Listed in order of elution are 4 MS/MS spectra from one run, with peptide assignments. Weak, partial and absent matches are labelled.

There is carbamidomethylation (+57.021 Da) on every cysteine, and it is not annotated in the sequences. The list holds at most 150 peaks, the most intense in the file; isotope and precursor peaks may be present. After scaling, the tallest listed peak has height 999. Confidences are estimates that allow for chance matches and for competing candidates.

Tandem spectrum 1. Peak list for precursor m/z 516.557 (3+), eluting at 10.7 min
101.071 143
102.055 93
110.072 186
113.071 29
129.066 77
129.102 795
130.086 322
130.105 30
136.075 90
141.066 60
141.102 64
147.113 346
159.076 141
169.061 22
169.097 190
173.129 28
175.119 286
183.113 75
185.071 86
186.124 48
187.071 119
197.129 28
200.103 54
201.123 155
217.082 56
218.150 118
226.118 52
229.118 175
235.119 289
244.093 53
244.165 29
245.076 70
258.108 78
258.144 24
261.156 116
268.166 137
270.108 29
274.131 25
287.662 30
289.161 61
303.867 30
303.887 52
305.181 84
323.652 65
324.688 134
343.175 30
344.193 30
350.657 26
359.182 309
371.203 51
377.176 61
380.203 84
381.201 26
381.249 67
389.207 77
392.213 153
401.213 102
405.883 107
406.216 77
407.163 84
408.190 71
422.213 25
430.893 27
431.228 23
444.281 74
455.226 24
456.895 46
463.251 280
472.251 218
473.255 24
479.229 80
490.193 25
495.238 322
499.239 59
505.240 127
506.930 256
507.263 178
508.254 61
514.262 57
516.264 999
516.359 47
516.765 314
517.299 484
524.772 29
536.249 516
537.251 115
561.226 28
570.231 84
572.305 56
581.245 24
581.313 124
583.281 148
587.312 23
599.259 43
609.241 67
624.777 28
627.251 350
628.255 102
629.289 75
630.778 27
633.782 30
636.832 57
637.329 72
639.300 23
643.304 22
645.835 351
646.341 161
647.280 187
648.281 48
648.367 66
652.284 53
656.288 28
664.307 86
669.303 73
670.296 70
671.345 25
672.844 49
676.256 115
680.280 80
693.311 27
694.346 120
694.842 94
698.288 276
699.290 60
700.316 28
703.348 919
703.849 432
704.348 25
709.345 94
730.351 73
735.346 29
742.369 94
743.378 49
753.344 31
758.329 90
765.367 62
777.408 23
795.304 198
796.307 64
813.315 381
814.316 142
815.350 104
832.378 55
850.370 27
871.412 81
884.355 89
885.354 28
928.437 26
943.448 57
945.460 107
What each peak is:
y1 +K: 147.113
y2 +N: 261.156
y3 +M(ox): 408.190
y4 +A: 479.229
y5 +G: 536.249
y6 +Q: 664.307
y7 +A: 735.346
y8 +D: 850.370
b5: 570.231
b6 +G: 627.251
b7 +A: 698.288
b8 +D: 813.315
b8++: 407.163
b9 +A: 884.355
y1-H2O: 129.102
y1-NH3: 130.086
y3-CH4SO: 344.193
y5-CH4SO: 472.251
y6-NH3: 647.280
y7-CH4SO: 671.345
b6-H2O: 609.241
b7-H2O: 680.280
b8-H2O: 795.304
a6: 599.259
a7: 670.296
int GAD: 244.093
int ADA: 258.108
int P(ox)GDFG: 490.193
int P(ox)GDFGA: 561.226
imm. Q: 101.071
imm. H: 110.072
y1-H2O M+1: 130.105
y5-CH4SO M+1: 473.255
y5 M+1: 537.251
b6 M+1: 628.255
y6-NH3 M+1: 648.281
b7 M+1: 699.290
b8-H2O M+1: 796.307
b8 M+1: 814.316
b9 M+1: 885.354
Proposed peptide: HP(ox)GDFGADAQGAM(ox)NK, more likely than not
Observed mass: 1546.649 Da

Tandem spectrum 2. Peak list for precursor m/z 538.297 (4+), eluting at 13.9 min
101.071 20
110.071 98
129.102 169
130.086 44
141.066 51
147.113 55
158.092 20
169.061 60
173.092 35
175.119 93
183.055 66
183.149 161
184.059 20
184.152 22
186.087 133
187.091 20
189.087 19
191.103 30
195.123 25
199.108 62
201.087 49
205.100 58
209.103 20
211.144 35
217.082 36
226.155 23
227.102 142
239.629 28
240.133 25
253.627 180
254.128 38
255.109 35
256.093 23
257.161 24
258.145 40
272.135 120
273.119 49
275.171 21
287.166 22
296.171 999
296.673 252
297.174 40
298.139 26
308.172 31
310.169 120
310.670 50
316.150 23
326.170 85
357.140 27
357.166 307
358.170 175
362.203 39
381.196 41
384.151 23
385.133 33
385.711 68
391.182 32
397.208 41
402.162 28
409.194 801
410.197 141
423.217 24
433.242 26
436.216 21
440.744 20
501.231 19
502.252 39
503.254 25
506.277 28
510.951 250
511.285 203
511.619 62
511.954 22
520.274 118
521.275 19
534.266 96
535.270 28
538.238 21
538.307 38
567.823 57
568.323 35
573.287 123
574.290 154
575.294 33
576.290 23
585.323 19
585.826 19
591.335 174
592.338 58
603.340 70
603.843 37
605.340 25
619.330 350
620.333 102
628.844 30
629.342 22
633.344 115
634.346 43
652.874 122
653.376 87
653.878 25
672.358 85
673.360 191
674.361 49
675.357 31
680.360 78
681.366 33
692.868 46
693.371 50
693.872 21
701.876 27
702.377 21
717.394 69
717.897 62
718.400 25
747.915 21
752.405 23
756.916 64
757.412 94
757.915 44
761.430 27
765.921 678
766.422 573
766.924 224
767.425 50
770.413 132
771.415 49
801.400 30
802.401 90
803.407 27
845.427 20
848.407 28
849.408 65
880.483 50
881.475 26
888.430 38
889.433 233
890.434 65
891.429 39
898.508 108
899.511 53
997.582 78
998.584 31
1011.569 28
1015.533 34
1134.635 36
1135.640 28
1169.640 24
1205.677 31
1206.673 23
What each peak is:
y1 +K: 147.113
y2 +Q: 275.171
y3 +S: 362.203
y4 +A: 433.242
y5 +S: 520.274
y7 +HL: 770.413
y7++: 385.711
y8 +K: 898.508
y9 +V: 997.582
y10 +H: 1134.635
y10++: 567.823
y11 +A: 1205.677
y11++: 603.340
y12++ +V: 652.874
y13++ +E: 717.394
y14++ +P: 765.921
y14+++: 510.951
b2 +RD: 272.135
b3 +H: 409.194
b3++: 205.100
b4++ +P: 253.627
b5 +L: 619.330
b5++: 310.169
b7 +PE: 845.427
b7++: 423.217
b9 +VA: 1015.533
b13+++: 506.277
y1-H2O: 129.102
y1-NH3: 130.086
y2-H2O: 257.161
y2-NH3: 258.145
y3-NH3++: 173.092
y7-H2O: 752.405
y8-NH3: 881.475
y14-H2O++: 756.916
y14-NH3++: 757.412
b2-NH3: 255.109
b3-H2O: 391.182
a3: 381.196
a5: 591.335
int PL-CO: 183.149
int PE-CO: 199.108
int AH: 209.103
int PL: 211.144
int PE: 227.102
int VAH: 308.172
int PEV: 326.170
int PEVA: 397.208
int PEVAH: 534.266
imm. Q: 101.071
imm. H: 110.071
int PL-CO M+1: 184.152
b4++ M+1: 254.128
b5++ M+1: 310.670
b3 M+1: 410.197
y14+++ M+1: 511.285
y14+++ M+2: 511.619
y14+++ M+3: 511.954
y5 M+1: 521.275
int PEVAH M+1: 535.270
y10++ M+1: 568.323
a5 M+1: 592.338
y11++ M+1: 603.843
b5 M+1: 620.333
y12++ M+1: 653.376
y12++ M+2: 653.878
y13++ M+1: 717.897
y13++ M+2: 718.400
y14-NH3++ M+1: 757.915
y14++ M+1: 766.422
y14++ M+2: 766.924
y14++ M+3: 767.425
y7 M+1: 771.415
y8 M+1: 899.511
y9 M+1: 998.584
y10 M+1: 1135.640
y11 M+1: 1206.673
Proposed peptide: RDHPLPEVAHVKHLSASQK as its M+1 isotope, almost certain
Modifications: none
From protein: Cytochrome c oxidase subunit 4 isoform 1, mitochondrial (COX4I1, P13073)
Residues: 42-60
Observed mass: 2149.159 Da (M+1 peak)

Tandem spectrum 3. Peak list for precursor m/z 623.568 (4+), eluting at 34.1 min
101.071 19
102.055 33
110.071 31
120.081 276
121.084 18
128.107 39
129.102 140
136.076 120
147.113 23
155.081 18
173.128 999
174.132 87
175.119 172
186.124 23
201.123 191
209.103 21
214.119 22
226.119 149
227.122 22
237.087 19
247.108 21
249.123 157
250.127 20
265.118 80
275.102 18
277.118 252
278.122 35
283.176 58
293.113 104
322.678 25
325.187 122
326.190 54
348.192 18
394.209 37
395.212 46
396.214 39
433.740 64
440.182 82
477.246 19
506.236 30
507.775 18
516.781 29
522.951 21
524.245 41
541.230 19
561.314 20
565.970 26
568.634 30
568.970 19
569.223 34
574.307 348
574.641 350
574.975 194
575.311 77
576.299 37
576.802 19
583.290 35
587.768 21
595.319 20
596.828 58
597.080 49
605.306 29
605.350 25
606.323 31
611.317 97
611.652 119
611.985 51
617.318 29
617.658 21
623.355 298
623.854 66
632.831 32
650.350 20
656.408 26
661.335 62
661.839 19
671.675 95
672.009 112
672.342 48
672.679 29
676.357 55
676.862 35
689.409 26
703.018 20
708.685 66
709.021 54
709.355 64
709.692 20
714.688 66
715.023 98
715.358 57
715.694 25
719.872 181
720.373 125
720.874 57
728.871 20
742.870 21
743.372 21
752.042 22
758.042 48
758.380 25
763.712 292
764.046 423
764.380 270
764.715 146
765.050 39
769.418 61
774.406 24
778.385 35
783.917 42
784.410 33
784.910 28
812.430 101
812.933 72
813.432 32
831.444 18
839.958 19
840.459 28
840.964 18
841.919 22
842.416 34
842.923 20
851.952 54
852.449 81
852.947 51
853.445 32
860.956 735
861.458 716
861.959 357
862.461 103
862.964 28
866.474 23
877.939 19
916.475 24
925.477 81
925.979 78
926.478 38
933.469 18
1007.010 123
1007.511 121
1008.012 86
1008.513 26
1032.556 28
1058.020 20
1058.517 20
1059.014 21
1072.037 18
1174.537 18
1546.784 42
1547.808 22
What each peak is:
y1 +R: 175.119
y5++: 322.678
y9++: 576.299
y11++ +SI: 676.357
y12++ +S: 719.872
y13++ +K: 783.917
y13+++: 522.951
y14++ +G: 812.430
y15++ +P: 860.956
y15+++: 574.307
y16++ +E: 925.477
y16+++: 617.318
y17++ +Y: 1007.010
y17+++: 671.675
y18+++ +E: 714.688
y19+++ +F: 763.712
b2 +SI: 201.123
b3 +F: 348.192
y15-H2O++: 851.952
y15-NH3++: 852.449
y16-H2O++: 916.475
a2: 173.128
int PG: 155.081
int GK: 186.124
int FE-CO: 249.123
int EY-CO: 265.118
int EY-H2O: 275.102
int FE: 277.118
int PGK: 283.176
int EY: 293.113
int FEY: 440.182
int FEYE: 569.223
imm. Q: 101.071
imm. E: 102.055
imm. H: 110.071
imm. F: 120.081
imm. Y: 136.076
imm. F M+1: 121.084
a2 M+1: 174.132
int FE-CO M+1: 250.127
int FE M+1: 278.122
y15+++ M+1: 574.641
y15+++ M+2: 574.975
y15+++ M+3: 575.311
y9++ M+1: 576.802
y17+++ M+1: 672.009
y17+++ M+2: 672.342
y17+++ M+3: 672.679
y11++ M+1: 676.862
y18+++ M+1: 715.023
y18+++ M+2: 715.358
y18+++ M+3: 715.694
y12++ M+1: 720.373
y12++ M+2: 720.874
y19+++ M+1: 764.046
y19+++ M+2: 764.380
y19+++ M+3: 764.715
y14++ M+1: 812.933
y14++ M+2: 813.432
y15-NH3++ M+1: 852.947
y15-NH3++ M+2: 853.445
y15++ M+1: 861.458
y15++ M+2: 861.959
y15++ M+3: 862.461
y16++ M+1: 925.979
y16++ M+2: 926.478
y17++ M+1: 1007.511
y17++ M+2: 1008.012
y17++ M+3: 1008.513
Proposed peptide: SIFEYEPGKSSILQHERPTDR as its M+2 isotope, almost certain
Modifications: none
From protein: Isoform 2 of Sorbin and SH3 domain-containing protein 2 (SORBS2, O94875-2)
Residues: 257-277
Observed mass: 2490.243 Da (M+2 peak)

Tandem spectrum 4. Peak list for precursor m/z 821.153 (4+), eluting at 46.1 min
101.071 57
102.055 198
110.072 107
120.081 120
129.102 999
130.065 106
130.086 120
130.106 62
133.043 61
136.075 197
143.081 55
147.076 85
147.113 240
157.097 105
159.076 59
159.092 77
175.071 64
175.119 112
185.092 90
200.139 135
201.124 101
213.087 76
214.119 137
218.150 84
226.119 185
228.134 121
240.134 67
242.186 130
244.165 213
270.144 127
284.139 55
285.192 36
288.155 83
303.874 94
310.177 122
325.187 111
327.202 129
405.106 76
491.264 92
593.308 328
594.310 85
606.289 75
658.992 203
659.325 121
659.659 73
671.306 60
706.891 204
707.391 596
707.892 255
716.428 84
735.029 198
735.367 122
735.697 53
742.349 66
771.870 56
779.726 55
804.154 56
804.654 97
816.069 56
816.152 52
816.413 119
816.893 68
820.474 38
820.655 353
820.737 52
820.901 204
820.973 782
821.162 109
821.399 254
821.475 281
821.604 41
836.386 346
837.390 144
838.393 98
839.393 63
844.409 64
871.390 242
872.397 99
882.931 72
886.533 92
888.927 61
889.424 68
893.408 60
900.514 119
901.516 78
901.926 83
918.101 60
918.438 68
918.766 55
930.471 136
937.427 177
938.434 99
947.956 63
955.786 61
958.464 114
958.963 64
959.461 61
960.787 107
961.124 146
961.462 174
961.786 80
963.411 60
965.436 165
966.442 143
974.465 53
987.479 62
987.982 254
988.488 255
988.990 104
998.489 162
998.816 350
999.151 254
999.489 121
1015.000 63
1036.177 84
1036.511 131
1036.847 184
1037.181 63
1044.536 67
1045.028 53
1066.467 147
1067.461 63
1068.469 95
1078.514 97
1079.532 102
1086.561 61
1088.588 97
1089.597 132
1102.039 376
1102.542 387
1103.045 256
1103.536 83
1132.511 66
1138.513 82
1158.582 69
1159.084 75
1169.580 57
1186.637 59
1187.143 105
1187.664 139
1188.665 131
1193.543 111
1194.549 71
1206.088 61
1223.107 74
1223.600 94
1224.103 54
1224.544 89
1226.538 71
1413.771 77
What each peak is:
y1 +K: 147.113
y2 +Y: 310.177
y4 +PW: 593.308
y6 +NE: 836.386
y7 +E: 965.436
y8 +L: 1078.514
y9 +D: 1193.543
y22+++: 918.101
y23+++ +Q: 960.787
y24+++ +L: 998.489
y25+++ +I: 1036.177
b2 +SS: 175.071
b3 +I: 288.155
b16++: 930.471
b17++ +D: 987.982
b17+++: 658.992
b18++ +I: 1044.536
b19++ +D: 1102.039
b19+++: 735.029
b20++ +L: 1158.582
b21++ +E: 1223.107
y1-H2O: 129.102
y1-NH3: 130.086
b3-H2O: 270.144
a2: 147.076
precursor++++: 820.901
int INP: 325.187
imm. Q: 101.071
imm. E: 102.055
imm. H: 110.072
imm. Y: 136.075
imm. W: 159.092
y1-H2O M+1: 130.106
y4 M+1: 594.310
b17+++ M+1: 659.325
b17+++ M+2: 659.659
b19+++ M+1: 735.367
b19+++ M+2: 735.697
y6 M+1: 837.390
y6 M+2: 838.393
y6 M+3: 839.393
y22+++ M+1: 918.438
y22+++ M+2: 918.766
y23+++ M+1: 961.124
y23+++ M+2: 961.462
y7 M+1: 966.442
b17++ M+1: 988.488
b17++ M+2: 988.990
y24+++ M+1: 998.816
y24+++ M+2: 999.151
y24+++ M+3: 999.489
y25+++ M+1: 1036.511
y25+++ M+2: 1036.847
y25+++ M+3: 1037.181
b19++ M+1: 1102.542
b19++ M+2: 1103.045
b20++ M+1: 1159.084
y9 M+1: 1194.549
b21++ M+1: 1223.600
b21++ M+2: 1224.103
Proposed peptide: SSILQHERPTDRINPDDIDLENEPWYK as its M+1 isotope, almost certain
Modifications: none
From protein: Isoform 2 of Sorbin and SH3 domain-containing protein 2 (SORBS2, O94875-2)
Residues: 266-292
Observed mass: 3280.583 Da (M+1 peak)

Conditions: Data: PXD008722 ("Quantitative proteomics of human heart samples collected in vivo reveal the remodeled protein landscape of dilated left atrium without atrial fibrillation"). Taxon: Homo sapiens. The sample: material: right atrium biopsy; clinical group: mitral valve regurgitation; fraction: 8. The protease used was trypsin. Spectra from Q Exactive, fragmentation method HCD.